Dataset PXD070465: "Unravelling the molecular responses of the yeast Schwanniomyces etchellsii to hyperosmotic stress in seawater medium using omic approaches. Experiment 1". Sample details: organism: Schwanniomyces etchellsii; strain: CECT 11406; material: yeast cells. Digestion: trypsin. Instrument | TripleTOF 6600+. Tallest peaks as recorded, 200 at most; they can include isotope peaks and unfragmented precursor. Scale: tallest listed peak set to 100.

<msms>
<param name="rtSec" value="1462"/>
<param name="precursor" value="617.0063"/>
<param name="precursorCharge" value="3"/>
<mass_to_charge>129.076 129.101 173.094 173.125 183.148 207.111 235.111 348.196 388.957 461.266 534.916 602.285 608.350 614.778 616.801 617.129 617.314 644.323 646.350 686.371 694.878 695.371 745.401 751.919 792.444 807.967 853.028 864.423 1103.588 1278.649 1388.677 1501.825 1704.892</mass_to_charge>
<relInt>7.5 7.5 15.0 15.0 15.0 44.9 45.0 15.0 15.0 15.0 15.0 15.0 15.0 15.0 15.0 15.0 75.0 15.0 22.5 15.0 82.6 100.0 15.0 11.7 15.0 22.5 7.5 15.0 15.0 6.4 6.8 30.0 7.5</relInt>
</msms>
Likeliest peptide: SFILPTSSSLANLQDKK (confidence 90%)
Chemical formula: C82H137N21O27; Theoretical neutral mass: 1847.9993 Da; Precursor error: -1.2 ppm; Explained intensity: 39%; Bond coverage: 5 of 16; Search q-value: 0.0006; Order taken from the database: S1-F2, T6-S7, S8-K17
Peak annotations:
207.111 a2
235.111 b2
348.196 b3
646.350 y12 2+
686.371 y13-NH3 2+
694.878 y13 2+
807.967 y15 2+
1103.588 y10
1501.825 y14